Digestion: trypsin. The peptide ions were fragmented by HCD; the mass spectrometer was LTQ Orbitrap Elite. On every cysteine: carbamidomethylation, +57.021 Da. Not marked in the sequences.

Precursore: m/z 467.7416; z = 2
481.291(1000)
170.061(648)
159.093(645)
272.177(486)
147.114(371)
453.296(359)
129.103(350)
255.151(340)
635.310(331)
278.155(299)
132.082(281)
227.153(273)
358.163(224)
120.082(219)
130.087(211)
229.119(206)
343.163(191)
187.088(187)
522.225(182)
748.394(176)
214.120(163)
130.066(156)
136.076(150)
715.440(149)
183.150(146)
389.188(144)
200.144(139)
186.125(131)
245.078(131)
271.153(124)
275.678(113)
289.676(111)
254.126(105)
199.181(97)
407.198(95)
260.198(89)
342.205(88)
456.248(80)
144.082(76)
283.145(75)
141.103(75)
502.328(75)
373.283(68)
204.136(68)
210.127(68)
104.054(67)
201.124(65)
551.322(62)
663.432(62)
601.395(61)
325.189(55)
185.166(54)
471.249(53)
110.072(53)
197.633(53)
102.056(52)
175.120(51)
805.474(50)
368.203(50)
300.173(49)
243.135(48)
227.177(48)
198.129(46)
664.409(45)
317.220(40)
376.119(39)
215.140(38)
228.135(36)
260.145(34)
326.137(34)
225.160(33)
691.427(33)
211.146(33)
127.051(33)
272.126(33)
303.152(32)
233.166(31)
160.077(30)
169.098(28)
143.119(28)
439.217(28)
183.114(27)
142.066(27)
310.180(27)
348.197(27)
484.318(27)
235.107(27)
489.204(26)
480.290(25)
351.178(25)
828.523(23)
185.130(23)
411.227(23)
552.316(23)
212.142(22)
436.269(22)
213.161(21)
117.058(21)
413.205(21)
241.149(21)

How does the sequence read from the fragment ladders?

The precursor appears at m/z 467.7416 with charge 2+; its neutral mass is 933.469 Da.

The y ions, taken from the C-terminus, build up from water plus a proton (19.018):
y1 147.114: +128.096 = K
y2 278.155: +131.041 = M
y3 407.198: +129.043 = E
y4 522.225: +115.027 = D
y5 635.310: +113.085 = L/I
y6 748.394: +113.084 = L/I
From the last y ion up to MH+: 186.08 = W

matched_peptide = WIIDEMK; calculated_mass = 933.463 Da. The steps do not tell L from I, so the letters chosen there are not shown by the ladders.

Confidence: 99%
Fragment annotation:
  159.093 W immonium
  272.177 a2
  147.114 y1
  129.103 y1-H2O
  635.310 y5
  278.155 y2
  358.163 int(IDE)
  130.087 y1-NH3
  522.225 y4
  748.394 y6
  389.188 y3-H2O
  407.198 y3
  342.205 int(IID)
  104.054 M immonium
  471.249 int(IIDE)
  102.056 E immonium
  300.173 b2
  376.119 int(DEM)
  260.145 y2-H2O
  489.204 int(IDEM)